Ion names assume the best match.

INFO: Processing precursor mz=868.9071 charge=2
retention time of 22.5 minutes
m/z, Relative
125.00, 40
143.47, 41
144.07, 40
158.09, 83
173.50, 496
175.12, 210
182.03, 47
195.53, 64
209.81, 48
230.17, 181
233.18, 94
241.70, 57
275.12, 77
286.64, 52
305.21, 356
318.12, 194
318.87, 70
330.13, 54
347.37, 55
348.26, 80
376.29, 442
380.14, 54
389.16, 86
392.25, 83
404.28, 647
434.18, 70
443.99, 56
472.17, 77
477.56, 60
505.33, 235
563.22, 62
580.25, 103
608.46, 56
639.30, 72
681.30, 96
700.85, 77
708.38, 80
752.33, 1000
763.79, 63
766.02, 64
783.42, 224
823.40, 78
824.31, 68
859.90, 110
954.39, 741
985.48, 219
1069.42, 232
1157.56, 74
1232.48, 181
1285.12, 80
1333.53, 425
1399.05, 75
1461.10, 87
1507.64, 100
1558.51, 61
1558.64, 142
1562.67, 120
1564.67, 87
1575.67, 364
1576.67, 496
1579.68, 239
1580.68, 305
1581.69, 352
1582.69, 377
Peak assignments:
158.09,y1-17
175.12,y1
305.21,whole tag
318.12,y2-17
376.29,a1
380.14,internal TYD
389.16,y3-17
404.28,b1
434.18,y8(2+)
505.33,b2
563.22,y5-17
580.25,y5
681.30,y6
752.33,y7
783.42,b4
859.90,prec-18(2+)
954.39,y9
985.48,b6
1069.42,y10
1157.56,b8
1232.48,y11
1333.53,y12
Candidate sequences:
1) [TMTpro]-VTYDSDATSSAC[Carbamidomethyl]R: secure, 99%
Mods: a TMTpro tag on the N-terminus and carbamidomethylation on C12
Calculated mass: 1735.8008 Da
Intensity explained: 53%
Protein: Leptin receptor gene-related protein (Leprot, Q9JLS8)
Protein positions: 55-67
Stretches of unproven order: S9-C12

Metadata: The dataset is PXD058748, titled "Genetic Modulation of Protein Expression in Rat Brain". Taxon: Rattus norvegicus. Sample conditions: material: whole brain. The enzyme used for digestion was trypsin. Peptides were fragmented with HCD and the spectra were recorded on Orbitrap Fusion.